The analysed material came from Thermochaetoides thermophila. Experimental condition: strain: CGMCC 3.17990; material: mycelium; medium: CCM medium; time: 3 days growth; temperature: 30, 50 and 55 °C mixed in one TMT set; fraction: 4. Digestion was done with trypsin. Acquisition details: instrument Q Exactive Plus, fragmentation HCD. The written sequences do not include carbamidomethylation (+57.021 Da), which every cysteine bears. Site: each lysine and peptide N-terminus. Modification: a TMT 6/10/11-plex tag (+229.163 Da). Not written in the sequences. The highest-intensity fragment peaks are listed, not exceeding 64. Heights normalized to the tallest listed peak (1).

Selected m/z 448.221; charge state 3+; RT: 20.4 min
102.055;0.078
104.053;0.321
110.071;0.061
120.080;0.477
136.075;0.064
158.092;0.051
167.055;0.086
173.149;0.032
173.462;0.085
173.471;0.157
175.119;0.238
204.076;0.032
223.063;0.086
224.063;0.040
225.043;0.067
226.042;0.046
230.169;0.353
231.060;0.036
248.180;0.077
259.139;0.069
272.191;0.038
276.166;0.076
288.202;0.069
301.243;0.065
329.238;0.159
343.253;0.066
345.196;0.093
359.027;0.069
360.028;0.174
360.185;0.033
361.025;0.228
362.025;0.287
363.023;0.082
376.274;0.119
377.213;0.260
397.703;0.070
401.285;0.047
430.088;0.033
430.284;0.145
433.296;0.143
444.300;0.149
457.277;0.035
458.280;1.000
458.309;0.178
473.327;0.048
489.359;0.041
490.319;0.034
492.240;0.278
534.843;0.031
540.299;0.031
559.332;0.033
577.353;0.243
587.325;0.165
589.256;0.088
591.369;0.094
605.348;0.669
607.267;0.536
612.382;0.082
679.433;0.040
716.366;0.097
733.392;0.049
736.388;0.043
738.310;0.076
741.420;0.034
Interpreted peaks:
102.06: E immonium
104.05: M immonium
120.08: F immonium
158.09: y1-17
175.12: y1
230.17: cleaved tag
231.06: internal DD
259.14: y2-17
276.17: y2
301.24: a1
329.24: b1
360.19: y3-17
377.21: y3
430.28: a2
458.28: b2
492.24: y4
577.35: a3
589.26: y5-18
605.35: b3
607.27: y5
736.39: b4
738.31: y6
Sequence: VEFMDDTTR 0.99
Mods: only the fixed ones; Explained intensity: 60%; Backbone bonds with an ion: 8 of 8; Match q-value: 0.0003; Taxon: Chaetomium thermophilum; Measured neutral mass: 1341.641 Da